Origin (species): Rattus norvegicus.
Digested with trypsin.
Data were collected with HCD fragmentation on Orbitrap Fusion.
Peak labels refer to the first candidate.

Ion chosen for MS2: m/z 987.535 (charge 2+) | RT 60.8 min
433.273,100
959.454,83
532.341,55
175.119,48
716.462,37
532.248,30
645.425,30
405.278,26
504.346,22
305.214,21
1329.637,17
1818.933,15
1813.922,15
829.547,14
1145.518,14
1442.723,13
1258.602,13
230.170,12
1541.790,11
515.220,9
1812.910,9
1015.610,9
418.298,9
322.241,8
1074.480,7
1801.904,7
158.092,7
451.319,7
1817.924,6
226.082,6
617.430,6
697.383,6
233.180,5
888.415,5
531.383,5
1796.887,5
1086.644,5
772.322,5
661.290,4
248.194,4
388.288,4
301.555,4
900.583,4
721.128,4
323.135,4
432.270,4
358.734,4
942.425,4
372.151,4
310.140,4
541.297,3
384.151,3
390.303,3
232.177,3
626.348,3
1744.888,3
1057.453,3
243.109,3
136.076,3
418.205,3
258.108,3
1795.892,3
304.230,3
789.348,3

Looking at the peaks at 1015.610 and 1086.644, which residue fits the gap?
The two peaks differ by 71.034; this matches alanine (A), residue mass 71.037.

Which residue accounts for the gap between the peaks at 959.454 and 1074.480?
A residue mass of 115.027, that of aspartate (D), matches the observed gap of 115.026.

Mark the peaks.
175.12 y1 +R, 418.21 y3 +QD, 532.25 y4 +N, 661.29 y5 +E, 789.35 y6 +Q, 888.42 y7 +V, 959.45 y8 +A, 1074.48 y9 +D, 1145.52 y10 +A, 1258.60 y11 +L, 1329.64 y12 +A, 1442.72 y13 +I, 1541.79 y14 +V, 433.27 b1 +[+304.2071]-Q, 532.34 b2 +V, 645.43 b3 +I, 716.46 b4 +A, 829.55 b5 +L, 900.58 b6 +A, 1015.61 b7 +D, 1086.64 b8 +A, 158.09 y1-17, 515.22 y4-17, 772.32 y6-17, 942.43 y8-17, 1057.45 y9-17, 405.28 a1, 504.35 a2, 617.43 a3, 243.11 internal NQ, 258.11 internal QE, 372.15 internal QEN, 305.21 cleaved tag

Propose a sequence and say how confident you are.
[+304.2071]-QVIALADAVQENQDR
Confidence: very strong, 99%

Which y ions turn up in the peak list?
y1, y3, y4, y5, y6, y7, y8, y9, y10, y11, y12, y13 and y14.

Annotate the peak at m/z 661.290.
m/z 661.290 is labelled y5, which refers to the last 5 residues (ENQDR), charge 1+.